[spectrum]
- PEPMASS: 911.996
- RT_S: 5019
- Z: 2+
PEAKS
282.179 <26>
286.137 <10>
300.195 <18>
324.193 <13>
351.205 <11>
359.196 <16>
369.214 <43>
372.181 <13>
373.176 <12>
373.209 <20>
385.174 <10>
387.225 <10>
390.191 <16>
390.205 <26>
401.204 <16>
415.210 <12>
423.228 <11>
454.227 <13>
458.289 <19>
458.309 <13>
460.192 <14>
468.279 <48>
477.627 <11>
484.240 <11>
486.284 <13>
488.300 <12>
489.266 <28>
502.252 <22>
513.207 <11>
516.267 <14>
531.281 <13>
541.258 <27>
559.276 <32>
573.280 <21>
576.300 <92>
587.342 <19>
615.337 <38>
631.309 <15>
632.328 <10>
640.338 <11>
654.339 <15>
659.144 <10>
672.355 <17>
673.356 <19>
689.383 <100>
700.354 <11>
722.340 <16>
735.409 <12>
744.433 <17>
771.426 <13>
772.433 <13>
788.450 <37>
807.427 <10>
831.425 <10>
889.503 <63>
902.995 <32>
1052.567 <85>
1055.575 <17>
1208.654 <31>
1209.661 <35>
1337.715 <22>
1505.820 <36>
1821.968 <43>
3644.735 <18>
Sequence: VLSSVEGVYTVLSVQDK
P(correct): 0.99
Formula: C81H135N19O28
Theoretical neutral mass: 1821.9724 Da
Intensity explained: 60%
Bond coverage: 12 of 16
Source protein: Nucleoporin pom152 (pom152, O94385)
Protein positions: 1220-1236
Protein's organism: Schizosaccharomyces pombe
Assignments: 390.21: y3, 489.27: y4, 576.30: y5, 689.38: y6, 788.45: y7, 889.50: y8, 1052.57: y9, 1208.65: y11, 1337.72: y12, 300.20: b3, 387.23: b4, 486.28: b5, 615.34: b6, 672.36: b7, 771.43: b8, 372.18: y3-H2O, 373.18: y3-NH3, 559.28: y5-NH3, 282.18: b3-H2O, 369.21: b4-H2O, 468.28: b5-H2O, 654.34: b7-H2O, 587.34: a6, 903.00: precursor-H2O(2+), 772.43: b8 isotope, 1209.66: y11 isotope

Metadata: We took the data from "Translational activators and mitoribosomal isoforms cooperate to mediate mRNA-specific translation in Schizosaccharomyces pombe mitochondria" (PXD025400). Sample origin: Schizosaccharomyces pombe 927. Recorded for this sample: material: mitochondria; extract: anti-cMyc immunoprecipitate. The peptides come from proteins digested with trypsin. Source instrument: timsTOF Pro.